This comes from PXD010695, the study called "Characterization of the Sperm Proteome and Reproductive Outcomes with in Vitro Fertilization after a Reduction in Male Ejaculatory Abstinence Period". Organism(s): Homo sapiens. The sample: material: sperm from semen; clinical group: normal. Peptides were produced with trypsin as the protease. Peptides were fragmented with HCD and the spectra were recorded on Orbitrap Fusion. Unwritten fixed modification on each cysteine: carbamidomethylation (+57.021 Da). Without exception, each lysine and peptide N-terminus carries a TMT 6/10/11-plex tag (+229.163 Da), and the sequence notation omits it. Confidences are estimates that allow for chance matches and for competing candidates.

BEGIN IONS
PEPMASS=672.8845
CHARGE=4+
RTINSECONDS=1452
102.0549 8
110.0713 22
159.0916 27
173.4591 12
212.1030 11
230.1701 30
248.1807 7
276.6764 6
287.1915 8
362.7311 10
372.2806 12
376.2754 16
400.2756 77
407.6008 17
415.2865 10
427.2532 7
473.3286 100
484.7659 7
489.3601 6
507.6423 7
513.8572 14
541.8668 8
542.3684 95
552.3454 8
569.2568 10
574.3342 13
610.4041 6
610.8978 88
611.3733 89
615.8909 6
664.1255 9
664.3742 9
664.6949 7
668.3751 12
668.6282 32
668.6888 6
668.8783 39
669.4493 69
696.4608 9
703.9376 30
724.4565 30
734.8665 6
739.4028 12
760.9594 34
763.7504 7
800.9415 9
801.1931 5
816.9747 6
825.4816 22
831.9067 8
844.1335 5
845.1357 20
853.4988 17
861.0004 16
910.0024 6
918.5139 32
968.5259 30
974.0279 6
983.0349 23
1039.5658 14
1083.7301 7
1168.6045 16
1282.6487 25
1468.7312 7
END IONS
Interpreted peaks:
376.2754  y1+ +K
473.3286  y2+ +P
669.4493  y4+ +PV
513.8572  y5++ +K
1083.7301  y6+ +G
542.3684  y6++
610.8978  y7++ +H
407.6008  y7+++
703.9376  y8++ +W
760.9594  y9++ +N
507.6423  y9+++
825.4816  y10++ +E
861.0004  y11++ +A
574.3342  y11+++
918.5139  y12++ +D
983.0349  y13++ +E
763.7504  y16+++ +PNI
287.1915  b1+ +G
400.2756  b2+ +I
611.3733  b4+ +PN
724.4565  b5+ +I
853.4988  b6+ +E
968.5259  b7+ +D
1039.5658  b8+ +A
1168.6045  b9+ +E
1282.6487  b10+ +N
1468.7312  b11+ +W
831.9067  b13++ +HG
739.4028  b16+++ +KPV
816.9747  y10-NH3++
910.0024  y12-NH3++
974.0279  y13-H2O++
372.2806  a2+
696.4608  a5+
668.3751  p-H2O++++
668.6282  p-NH3++++
212.1030  int PN
415.2865  int GK
552.3454  int HGK
569.2568  int PNIED
102.0549  immonium E
110.0713  immonium H
159.0916  immonium W
230.1701  cleaved tag
668.8783  p-NH3++++ iso1
Putative peptide: GIPNIEDAENWHGKPVPK
Confidence in the match: secure
Lower-ranked matches: none
Modified residues: only the fixed ones
Explained intensity: 89%
Bond coverage: 15 of 17
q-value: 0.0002
Precursor neutral mass: 2687.509 Da
Order not shown by the fragments: P3-N4, P15-V16